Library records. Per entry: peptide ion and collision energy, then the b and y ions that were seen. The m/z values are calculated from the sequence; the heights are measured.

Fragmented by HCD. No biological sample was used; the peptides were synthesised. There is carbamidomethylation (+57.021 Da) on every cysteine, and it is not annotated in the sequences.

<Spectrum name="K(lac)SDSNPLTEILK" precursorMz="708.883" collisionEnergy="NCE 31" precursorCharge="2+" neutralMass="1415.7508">
<data>
<p mz="813.508" intensity="999" ion="y7"/>
<p mz="288.155" intensity="551" ion="b2"/>
<p mz="1129.610" intensity="514" ion="y10"/>
<p mz="1216.642" intensity="495" ion="y11"/>
<p mz="147.113" intensity="433" ion="y1"/>
<p mz="260.197" intensity="363" ion="y2"/>
<p mz="403.182" intensity="354" ion="b3"/>
<p mz="1014.583" intensity="227" ion="y9"/>
<p mz="604.257" intensity="208" ion="b5"/>
<p mz="603.371" intensity="184" ion="y5"/>
<p mz="927.551" intensity="160" ion="y8"/>
<p mz="373.281" intensity="156" ion="y3"/>
<p mz="502.324" intensity="148" ion="y4"/>
<p mz="490.214" intensity="129" ion="b4"/>
<p mz="716.455" intensity="116" ion="y6"/>
<p mz="407.258" intensity="114" ion="y7(2+)"/>
<p mz="1044.484" intensity="81" ion="b9"/>
<p mz="701.310" intensity="67" ion="b6"/>
<p mz="407.701" intensity="28" ion="b7(2+)"/>
<p mz="814.394" intensity="23" ion="b7"/>
<p mz="1270.652" intensity="15" ion="b11"/>
<p mz="915.442" intensity="13" ion="b8"/>
<p mz="1157.568" intensity="12" ion="b10"/>
<p mz="351.159" intensity="9" ion="b6(2+)"/>
</data>
</Spectrum>

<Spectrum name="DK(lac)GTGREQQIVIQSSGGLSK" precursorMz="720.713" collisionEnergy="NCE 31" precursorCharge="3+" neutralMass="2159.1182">
<data>
<p mz="536.755" intensity="999" ion="b9(2+)"/>
<p mz="876.479" intensity="906" ion="y9"/>
<p mz="635.336" intensity="711" ion="y7"/>
<p mz="922.995" intensity="670" ion="y18(2+)"/>
<p mz="975.547" intensity="604" ion="y10"/>
<p mz="316.150" intensity="533" ion="b2"/>
<p mz="763.394" intensity="504" ion="y8"/>
<p mz="763.402" intensity="504" ion="b13(2+)"/>
<p mz="1072.502" intensity="389" ion="b9"/>
<p mz="593.297" intensity="349" ion="b10(2+)"/>
<p mz="373.172" intensity="261" ion="b3"/>
<p mz="234.145" intensity="207" ion="y2"/>
<p mz="147.113" intensity="200" ion="y1"/>
<p mz="472.725" intensity="171" ion="b8(2+)"/>
<p mz="548.304" intensity="169" ion="y6"/>
<p mz="944.443" intensity="168" ion="b8"/>
<p mz="1284.654" intensity="146" ion="b11"/>
<p mz="461.272" intensity="139" ion="y5"/>
<p mz="1088.631" intensity="139" ion="y11"/>
<p mz="843.960" intensity="130" ion="y16(2+)"/>
<p mz="1185.586" intensity="108" ion="b10"/>
<p mz="642.831" intensity="96" ion="b11(2+)"/>
<p mz="404.250" intensity="90" ion="y4"/>
<p mz="474.219" intensity="88" ion="b4"/>
<p mz="894.484" intensity="82" ion="y17(2+)"/>
<p mz="687.342" intensity="71" ion="b6"/>
<p mz="347.229" intensity="69" ion="y3"/>
<p mz="816.385" intensity="58" ion="b7"/>
<p mz="408.696" intensity="57" ion="b7(2+)"/>
<p mz="1397.738" intensity="48" ion="b12"/>
<p mz="438.743" intensity="45" ion="y9(2+)"/>
<p mz="382.201" intensity="29" ion="y8(2+)"/>
<p mz="344.175" intensity="24" ion="b6(2+)"/>
<p mz="1216.690" intensity="14" ion="y12"/>
<p mz="815.450" intensity="5" ion="y15(2+)"/>
<p mz="737.399" intensity="4" ion="y14(2+)"/>
<p mz="907.456" intensity="3" ion="b17(2+)"/>
<p mz="266.124" intensity="3" ion="b5(2+)"/>
</data>
</Spectrum>

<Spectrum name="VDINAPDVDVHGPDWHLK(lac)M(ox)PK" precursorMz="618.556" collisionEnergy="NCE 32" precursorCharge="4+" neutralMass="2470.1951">
<data>
<p mz="653.652" intensity="999" ion="y16(3+)"/>
<p mz="215.103" intensity="950" ion="b2"/>
<p mz="514.273" intensity="643" ion="y7(2+)"/>
<p mz="717.353" intensity="584" ion="y11(2+)"/>
<p mz="648.824" intensity="395" ion="y10(2+)"/>
<p mz="979.975" intensity="390" ion="y16(2+)"/>
<p mz="610.320" intensity="357" ion="b6"/>
<p mz="677.332" intensity="308" ion="y17(3+)"/>
<p mz="147.113" intensity="292" ion="y1"/>
<p mz="244.166" intensity="283" ion="y2"/>
<p mz="591.317" intensity="262" ion="y4"/>
<p mz="824.415" intensity="260" ion="b8"/>
<p mz="421.234" intensity="250" ion="y6(2+)"/>
<p mz="1296.641" intensity="248" ion="y10"/>
<p mz="704.401" intensity="242" ion="y5"/>
<p mz="931.449" intensity="223" ion="y15(2+)"/>
<p mz="873.935" intensity="205" ion="y14(2+)"/>
<p mz="391.201" intensity="193" ion="y3"/>
<p mz="841.460" intensity="165" ion="y6"/>
<p mz="766.888" intensity="161" ion="y12(2+)"/>
<p mz="328.187" intensity="92" ion="b3"/>
<p mz="1433.699" intensity="92" ion="y11"/>
<p mz="1239.619" intensity="85" ion="y9"/>
<p mz="478.571" intensity="77" ion="y11(3+)"/>
<p mz="1015.494" intensity="65" ion="y17(2+)"/>
<p mz="582.959" intensity="60" ion="y14(3+)"/>
<p mz="1041.008" intensity="55" ion="b18(2+)"/>
<p mz="513.267" intensity="50" ion="b5"/>
<p mz="571.787" intensity="31" ion="y8(2+)"/>
<p mz="1532.768" intensity="27" ion="y12"/>
<p mz="1027.539" intensity="25" ion="y7"/>
<p mz="1647.795" intensity="22" ion="y13"/>
<p mz="1232.591" intensity="16" ion="b12"/>
</data>
</Spectrum>

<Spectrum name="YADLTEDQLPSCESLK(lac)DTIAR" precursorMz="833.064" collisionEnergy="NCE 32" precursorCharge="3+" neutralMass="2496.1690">
<data>
<p mz="775.431" intensity="999" ion="y6"/>
<p mz="575.315" intensity="689" ion="y5"/>
<p mz="975.547" intensity="637" ion="y8"/>
<p mz="350.135" intensity="450" ion="b3"/>
<p mz="175.119" intensity="440" ion="y1"/>
<p mz="1049.479" intensity="430" ion="b9"/>
<p mz="460.288" intensity="424" ion="y4"/>
<p mz="888.515" intensity="405" ion="y7"/>
<p mz="246.156" intensity="283" ion="y2"/>
<p mz="1104.589" intensity="251" ion="y9"/>
<p mz="808.336" intensity="233" ion="b7"/>
<p mz="693.309" intensity="168" ion="b6"/>
<p mz="936.395" intensity="165" ion="b8"/>
<p mz="235.108" intensity="157" ion="b2"/>
<p mz="564.266" intensity="114" ion="b5"/>
<p mz="359.240" intensity="97" ion="y3"/>
<p mz="463.219" intensity="78" ion="b4"/>
<p mz="488.277" intensity="73" ion="y8(2+)"/>
<p mz="388.219" intensity="65" ion="y6(2+)"/>
<p mz="632.814" intensity="45" ion="y10(2+)"/>
<p mz="1233.563" intensity="12" ion="b11"/>
<p mz="288.161" intensity="7" ion="y5(2+)"/>
<p mz="1132.042" intensity="6" ion="y19(2+)"/>
<p mz="444.761" intensity="4" ion="y7(2+)"/>
<p mz="1146.531" intensity="4" ion="b10"/>
</data>
</Spectrum>

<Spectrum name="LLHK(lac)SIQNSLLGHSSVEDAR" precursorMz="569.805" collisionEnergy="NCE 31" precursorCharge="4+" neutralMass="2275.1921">
<data>
<p mz="246.156" intensity="999" ion="y2"/>
<p mz="763.358" intensity="484" ion="y7"/>
<p mz="535.765" intensity="385" ion="y10(2+)"/>
<p mz="692.844" intensity="352" ion="y13(2+)"/>
<p mz="957.438" intensity="338" ion="y9"/>
<p mz="592.307" intensity="269" ion="y11(2+)"/>
<p mz="635.823" intensity="249" ion="y12(2+)"/>
<p mz="651.382" intensity="249" ion="b5"/>
<p mz="479.223" intensity="247" ion="y9(2+)"/>
<p mz="175.119" intensity="225" ion="y1"/>
<p mz="676.326" intensity="191" ion="y6"/>
<p mz="490.226" intensity="174" ion="y4"/>
<p mz="564.350" intensity="157" ion="b4"/>
<p mz="450.712" intensity="147" ion="y8(2+)"/>
<p mz="547.304" intensity="125" ion="b9(2+)"/>
<p mz="446.766" intensity="114" ion="b7(2+)"/>
<p mz="764.466" intensity="114" ion="b6"/>
<p mz="326.195" intensity="103" ion="b5(2+)"/>
<p mz="503.788" intensity="102" ion="b8(2+)"/>
<p mz="382.737" intensity="101" ion="b6(2+)"/>
<p mz="361.183" intensity="85" ion="y3"/>
<p mz="364.234" intensity="82" ion="b3"/>
<p mz="892.525" intensity="81" ion="b7"/>
<p mz="1070.522" intensity="80" ion="y10"/>
<p mz="227.175" intensity="71" ion="b2"/>
<p mz="756.874" intensity="69" ion="y14(2+)"/>
<p mz="395.207" intensity="63" ion="y11(3+)"/>
<p mz="589.294" intensity="62" ion="y5"/>
<p mz="1093.600" intensity="43" ion="b9"/>
<p mz="900.417" intensity="40" ion="y8"/>
<p mz="813.416" intensity="32" ion="y15(2+)"/>
<p mz="684.015" intensity="32" ion="y18(3+)"/>
<p mz="181.095" intensity="21" ion="y3(2+)"/>
<p mz="282.679" intensity="20" ion="b4(2+)"/>
<p mz="382.183" intensity="20" ion="y7(2+)"/>
<p mz="956.990" intensity="19" ion="y17(2+)"/>
<p mz="1183.607" intensity="18" ion="y11"/>
<p mz="1270.639" intensity="15" ion="y12"/>
<p mz="844.460" intensity="11" ion="b15(2+)"/>
<p mz="1006.568" intensity="9" ion="b8"/>
<p mz="596.332" intensity="6" ion="b16(3+)"/>
</data>
</Spectrum>

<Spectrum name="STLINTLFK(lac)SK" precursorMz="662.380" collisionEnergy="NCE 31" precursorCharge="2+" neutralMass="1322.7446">
<data>
<p mz="909.504" intensity="999" ion="y7"/>
<p mz="302.171" intensity="570" ion="b3"/>
<p mz="581.329" intensity="500" ion="y4"/>
<p mz="189.087" intensity="420" ion="b2"/>
<p mz="434.261" intensity="396" ion="y3"/>
<p mz="1022.588" intensity="349" ion="y8"/>
<p mz="795.461" intensity="339" ion="y6"/>
<p mz="694.413" intensity="279" ion="y5"/>
<p mz="234.145" intensity="223" ion="y2"/>
<p mz="147.113" intensity="124" ion="y1"/>
<p mz="1135.672" intensity="92" ion="y9"/>
<p mz="415.255" intensity="75" ion="b4"/>
<p mz="630.346" intensity="43" ion="b6"/>
<p mz="529.298" intensity="29" ion="b5"/>
<p mz="347.710" intensity="11" ion="y5(2+)"/>
<p mz="1177.646" intensity="4" ion="b10"/>
<p mz="1090.614" intensity="3" ion="b9"/>
<p mz="890.498" intensity="2" ion="b8"/>
</data>
</Spectrum>

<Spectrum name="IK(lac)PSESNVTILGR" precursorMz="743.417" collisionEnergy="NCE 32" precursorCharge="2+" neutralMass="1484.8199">
<data>
<p mz="1172.627" intensity="999" ion="y11"/>
<p mz="314.207" intensity="363" ion="b2"/>
<p mz="586.817" intensity="184" ion="y11(2+)"/>
<p mz="686.875" intensity="115" ion="y12(2+)"/>
<p mz="1075.574" intensity="77" ion="y10"/>
<p mz="859.500" intensity="57" ion="y8"/>
<p mz="988.542" intensity="52" ion="y9"/>
<p mz="175.119" intensity="50" ion="y1"/>
<p mz="345.224" intensity="47" ion="y3"/>
<p mz="559.356" intensity="46" ion="y5"/>
<p mz="232.140" intensity="39" ion="y2"/>
<p mz="772.468" intensity="30" ion="y7"/>
<p mz="571.309" intensity="17" ion="b10(2+)"/>
<p mz="458.309" intensity="14" ion="y4"/>
<p mz="658.425" intensity="11" ion="y6"/>
<p mz="411.260" intensity="9" ion="b3"/>
<p mz="498.292" intensity="8" ion="b4"/>
<p mz="828.410" intensity="4" ion="b7"/>
<p mz="627.335" intensity="4" ion="b5"/>
<p mz="538.291" intensity="3" ion="y10(2+)"/>
<p mz="1372.743" intensity="1" ion="y12"/>
</data>
</Spectrum>